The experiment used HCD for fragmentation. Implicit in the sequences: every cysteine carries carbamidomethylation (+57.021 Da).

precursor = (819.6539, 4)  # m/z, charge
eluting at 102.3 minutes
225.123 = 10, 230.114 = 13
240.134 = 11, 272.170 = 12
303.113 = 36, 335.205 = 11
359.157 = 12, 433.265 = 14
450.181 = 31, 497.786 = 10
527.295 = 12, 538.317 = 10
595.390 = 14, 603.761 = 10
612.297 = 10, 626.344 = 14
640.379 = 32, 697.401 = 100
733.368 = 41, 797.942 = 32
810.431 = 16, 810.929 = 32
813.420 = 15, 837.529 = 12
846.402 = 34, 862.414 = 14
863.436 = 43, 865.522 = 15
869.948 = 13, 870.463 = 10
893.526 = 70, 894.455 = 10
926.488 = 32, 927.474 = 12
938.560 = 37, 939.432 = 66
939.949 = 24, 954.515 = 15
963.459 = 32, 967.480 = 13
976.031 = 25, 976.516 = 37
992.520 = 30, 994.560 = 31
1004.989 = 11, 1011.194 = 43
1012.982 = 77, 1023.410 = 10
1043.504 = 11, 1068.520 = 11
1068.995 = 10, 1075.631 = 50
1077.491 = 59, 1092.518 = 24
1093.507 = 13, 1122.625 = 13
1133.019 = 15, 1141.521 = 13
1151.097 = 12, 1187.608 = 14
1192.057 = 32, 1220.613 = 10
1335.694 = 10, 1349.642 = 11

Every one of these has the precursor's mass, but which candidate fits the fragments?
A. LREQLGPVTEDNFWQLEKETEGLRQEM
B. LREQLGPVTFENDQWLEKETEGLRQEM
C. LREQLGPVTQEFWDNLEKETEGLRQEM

C, that is, LREQLGPVTQEFWDNLEKETEGLRQEM. Looking at matched b and y ions, we get 14 for A, 14 for B and 20 for C.

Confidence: confident
Annotation:
697.401,b6
1012.982,y16²⁺
893.526,b8
939.432,y15²⁺
1077.491,y17²⁺
733.368,y6
846.402,y14²⁺
640.379,b5
963.459,y8
1192.057,y19²⁺
994.560,b9
1092.518,y9
1133.019,y18-NH3²⁺
865.522,a8
626.344,b11²⁺
862.414,y7
1122.625,b10
230.114,internal TQ
1141.521,y18²⁺
527.295,b4
359.157,internal TQE
1349.642,y11
1068.995,y17-NH3²⁺
497.786,b9²⁺
1220.613,y10